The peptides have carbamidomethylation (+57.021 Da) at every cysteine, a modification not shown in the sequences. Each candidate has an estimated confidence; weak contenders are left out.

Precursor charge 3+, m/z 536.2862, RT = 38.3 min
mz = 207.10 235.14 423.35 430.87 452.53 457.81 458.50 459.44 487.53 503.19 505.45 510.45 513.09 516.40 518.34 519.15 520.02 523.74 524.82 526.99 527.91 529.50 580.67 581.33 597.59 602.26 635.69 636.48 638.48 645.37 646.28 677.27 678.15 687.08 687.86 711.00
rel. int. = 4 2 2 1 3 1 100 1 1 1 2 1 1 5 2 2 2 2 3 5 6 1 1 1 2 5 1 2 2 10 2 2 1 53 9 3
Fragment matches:
  638.48 y11²⁺
  687.08 y12²⁺ +P
  458.50 y12³⁺
  235.14 b2 +AY
  207.10 a2
Proposed peptide: AYPSNTIIHHQIGR
Match confidence: 90%
Modifications: none
Formula: C71H111N23O20
Monoisotopic mass: 1605.8376 Da
Share of listed intensity explained: 67%
Bonds covered: 2 of 13
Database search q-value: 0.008
Measured neutral mass: 1605.837 Da
Residues whose order the peaks leave open: A1-Y2, S4-R14

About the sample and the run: The sample derives from Magallana gigas. Recorded for this sample: material: gill mitochondria; extract: phosphoprotein-enriched mitochondrial proteins. Enzyme: trypsin. Acquired with CID fragmentation. The fragment scans are low resolution (about ±0.5 m/z).